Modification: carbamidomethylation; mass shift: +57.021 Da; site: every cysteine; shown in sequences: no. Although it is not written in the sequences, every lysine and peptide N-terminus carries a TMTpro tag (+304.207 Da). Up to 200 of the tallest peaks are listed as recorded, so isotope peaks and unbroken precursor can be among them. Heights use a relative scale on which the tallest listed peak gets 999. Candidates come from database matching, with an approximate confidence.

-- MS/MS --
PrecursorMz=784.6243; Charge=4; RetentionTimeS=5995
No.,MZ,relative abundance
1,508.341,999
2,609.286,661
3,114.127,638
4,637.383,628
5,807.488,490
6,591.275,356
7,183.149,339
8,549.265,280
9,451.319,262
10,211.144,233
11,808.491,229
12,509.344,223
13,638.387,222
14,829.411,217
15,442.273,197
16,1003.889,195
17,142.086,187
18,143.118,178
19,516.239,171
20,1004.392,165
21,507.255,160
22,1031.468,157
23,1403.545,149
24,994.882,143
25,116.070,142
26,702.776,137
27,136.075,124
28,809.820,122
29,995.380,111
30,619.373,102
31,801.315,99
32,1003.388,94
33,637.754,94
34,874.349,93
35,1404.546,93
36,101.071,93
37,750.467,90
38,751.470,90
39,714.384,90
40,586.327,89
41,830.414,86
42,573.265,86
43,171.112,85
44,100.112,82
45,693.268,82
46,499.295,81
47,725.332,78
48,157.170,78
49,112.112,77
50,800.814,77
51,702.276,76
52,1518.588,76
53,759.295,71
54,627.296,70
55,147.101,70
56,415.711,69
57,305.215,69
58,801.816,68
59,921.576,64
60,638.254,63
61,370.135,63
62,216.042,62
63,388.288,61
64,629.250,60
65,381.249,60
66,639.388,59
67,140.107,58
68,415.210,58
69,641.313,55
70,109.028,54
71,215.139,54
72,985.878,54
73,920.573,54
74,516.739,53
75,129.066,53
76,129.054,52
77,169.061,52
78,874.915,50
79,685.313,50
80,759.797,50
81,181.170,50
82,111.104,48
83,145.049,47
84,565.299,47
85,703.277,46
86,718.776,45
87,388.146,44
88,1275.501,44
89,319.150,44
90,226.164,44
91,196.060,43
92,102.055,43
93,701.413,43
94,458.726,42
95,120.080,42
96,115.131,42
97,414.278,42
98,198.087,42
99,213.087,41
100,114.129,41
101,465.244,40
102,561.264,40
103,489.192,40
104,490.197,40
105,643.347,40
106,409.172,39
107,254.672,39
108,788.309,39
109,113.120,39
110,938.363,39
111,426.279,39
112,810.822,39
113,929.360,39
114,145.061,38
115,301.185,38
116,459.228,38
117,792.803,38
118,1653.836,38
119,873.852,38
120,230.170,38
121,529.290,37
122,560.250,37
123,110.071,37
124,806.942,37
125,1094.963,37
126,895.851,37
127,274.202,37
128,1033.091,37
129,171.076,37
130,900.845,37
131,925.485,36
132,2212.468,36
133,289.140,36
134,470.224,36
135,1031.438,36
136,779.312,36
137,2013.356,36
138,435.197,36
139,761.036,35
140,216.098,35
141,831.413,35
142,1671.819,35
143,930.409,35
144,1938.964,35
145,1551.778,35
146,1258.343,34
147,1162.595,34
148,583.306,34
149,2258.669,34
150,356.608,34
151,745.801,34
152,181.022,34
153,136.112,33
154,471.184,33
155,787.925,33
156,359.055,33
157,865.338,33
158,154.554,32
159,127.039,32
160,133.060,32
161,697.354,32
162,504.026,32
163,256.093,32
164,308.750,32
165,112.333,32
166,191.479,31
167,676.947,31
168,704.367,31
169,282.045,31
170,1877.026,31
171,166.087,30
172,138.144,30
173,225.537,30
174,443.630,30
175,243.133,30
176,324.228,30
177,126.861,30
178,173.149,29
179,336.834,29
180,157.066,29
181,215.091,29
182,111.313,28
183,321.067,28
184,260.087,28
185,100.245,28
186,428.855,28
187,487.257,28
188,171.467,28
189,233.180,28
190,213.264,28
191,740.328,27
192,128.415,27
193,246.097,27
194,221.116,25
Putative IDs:
- HGSGADSDY(ph)ENTQSGDPLLGLEGK: 99%
Mods: phosphorylation on Y9 | Organism: Homo sapiens | Stretches of unproven order: S14-D16, P17-L18
Peak labels: 101.071 immonium Q, 102.055 immonium E, 110.071 immonium H, 129.066 internal-GA, 136.075 immonium Y, 143.118 internal-LG-CO, 145.061 internal-GS, 171.112 internal-LG, 183.149 internal-PL-CO, 198.087 internal-NT-H2O, 211.144 internal-PL, 213.087 internal-DP, 215.139 internal-LE-CO, 216.042 immonium Y(ph), 216.098 internal-NT, 226.164 y1++, 243.133 internal-LE, 254.672 y2++, 260.087 internal-SGD, 305.215 intact tag, 324.228 internal-PLL, 381.249 internal-PLLG, 388.146 internal-QSGD, 414.278 a1, 415.210 b6++, 442.273 b1, 451.319 y1, 458.726 b7++, 459.228 b7++ isotope, 499.295 b2, 508.341 y2, 509.344 y2 isotope, 516.239 b8++, 516.739 b8++ isotope, 586.327 b3, 619.373 y3-H2O, 637.383 y3, 637.754 b9++, 638.254 b9++ isotope, 638.387 y3 isotope, 639.388 y3 2nd isotope, 643.347 b4, 693.268 b10-H2O++, 702.276 b10++, 714.384 b5, 750.467 y4, 759.295 b11++, 759.797 b11++ isotope, 800.814 b12-H2O++, 801.315 b12-H2O++ isotope, 801.816 b12-H2O++ 2nd isotope, 807.488 y5, 808.491 y5 isotope, 809.820 b12++, 829.411 b6, 830.414 b6 isotope, 831.413 b6 2nd isotope, 865.338 b13-NH3++, 873.852 b13++, 920.573 y6, 994.882 b16-NH3++, 995.380 b16-NH3++ isotope, 1003.388 b16++, 1003.889 b16++ isotope, 1004.392 b16++ 2nd isotope, 1031.468 b8, 1403.545 b10, 1404.546 b10 isotope

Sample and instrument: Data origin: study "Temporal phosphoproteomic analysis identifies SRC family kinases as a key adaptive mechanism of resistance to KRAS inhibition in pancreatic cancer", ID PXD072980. This sample is of Homo sapiens origin. The sample: strain: SW1990; material: pancreatic cancer cells. Cleaved with trypsin. The measurements used Orbitrap Exploris 480 as the mass spectrometer and HCD for fragmentation.